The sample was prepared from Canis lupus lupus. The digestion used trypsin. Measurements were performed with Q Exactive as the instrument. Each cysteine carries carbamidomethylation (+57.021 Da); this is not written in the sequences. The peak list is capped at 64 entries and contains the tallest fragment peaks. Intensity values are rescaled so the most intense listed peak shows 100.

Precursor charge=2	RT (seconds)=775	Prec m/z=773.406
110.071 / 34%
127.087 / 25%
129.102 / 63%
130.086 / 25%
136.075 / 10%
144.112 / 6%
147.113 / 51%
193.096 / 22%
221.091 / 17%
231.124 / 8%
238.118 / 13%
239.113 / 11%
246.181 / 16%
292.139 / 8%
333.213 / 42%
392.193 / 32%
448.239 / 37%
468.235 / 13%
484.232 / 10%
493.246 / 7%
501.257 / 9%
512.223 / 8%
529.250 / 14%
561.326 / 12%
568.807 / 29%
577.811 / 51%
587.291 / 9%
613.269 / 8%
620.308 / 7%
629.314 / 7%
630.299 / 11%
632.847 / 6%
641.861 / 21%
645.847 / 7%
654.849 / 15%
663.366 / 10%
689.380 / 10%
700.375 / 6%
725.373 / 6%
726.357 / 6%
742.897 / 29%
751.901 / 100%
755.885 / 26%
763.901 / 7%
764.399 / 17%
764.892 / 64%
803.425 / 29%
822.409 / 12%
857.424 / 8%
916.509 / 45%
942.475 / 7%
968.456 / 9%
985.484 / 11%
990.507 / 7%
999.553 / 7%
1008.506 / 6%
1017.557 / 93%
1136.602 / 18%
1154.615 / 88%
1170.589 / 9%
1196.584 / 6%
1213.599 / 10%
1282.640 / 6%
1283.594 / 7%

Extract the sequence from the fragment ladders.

Neutral precursor mass: 1544.797 Da, from m/z 773.406 at charge 2+.

From a start of water plus a proton (19.018), the y ions read from the C-terminal end:
y1 147.113: +128.095 = K
y2 246.181: +99.068 = V
y3 333.213: +87.032 = S
y4 448.239: +115.026 = D
y5 561.326: +113.087 = L/I
y6 689.380: +128.054 = Q
y7 803.425: +114.045 = N
y8 916.509: +113.084 = L/I
y9 1017.557: +101.048 = T
y10 1154.615: +137.058 = H
Subtract the last y ion from the whole peptide (MH+): 391.19 = a gap (residues unknown)

b ladder, read from the N-terminal end, beginning with a proton (1.007):
b2 221.091: +220.084 = perhaps G + Y (order unknown)
b3 392.193: +171.102 = K(+43.01)
b4 529.250: +137.057 = H
b5 630.299: +101.049 = T
b7 857.424: +227.125 = perhaps A + R, or L/I + N, or Q + V (order unknown)
b8 985.484: +128.060 = Q
b10 1213.599: +228.115 = perhaps D + L/I, or E + V (order unknown)
Final b -> MH+ less water: 314.20 = a gap (residues unknown)

From these steps alone: [gap 220.084]K(+43.01)HTLNQLDSVK. Leu and Ile weigh the same, so both are written L.

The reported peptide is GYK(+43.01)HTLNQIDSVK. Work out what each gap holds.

GY accounts for the 220.084 gap (calc. 220.085).
The whole peptide comes to 1544.795 Da, against 1544.797 measured.

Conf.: good
Fragment annotation:
immonium H: 110.071
y1-H2O: 129.102
y1-NH3: 130.086
immonium Y: 136.075
y1: 147.113
a2: 193.096
b2: 221.091
int. HT: 239.113
y2: 246.181
y3: 333.213
b3: 392.193
y4: 448.239
b8^2: 493.246
a4: 501.257
b4-NH3: 512.223
b4: 529.250
y5: 561.326
y10-H2O^2: 568.807
y10^2: 577.811
b5-NH3: 613.269
b5: 630.299
y11-NH3^2: 654.849
y11^2: 663.366
y6: 689.380
b6-H2O: 725.373
b6-NH3: 726.357
p-H2O^2: 764.399
p-NH3^2: 764.892
y7: 803.425
b7: 857.424
y8: 916.509
b8-NH3: 968.456
b8: 985.484
y9-H2O: 999.553
y9: 1017.557
y10-H2O: 1136.602
y10: 1154.615
b10: 1213.599
b11-NH3: 1283.594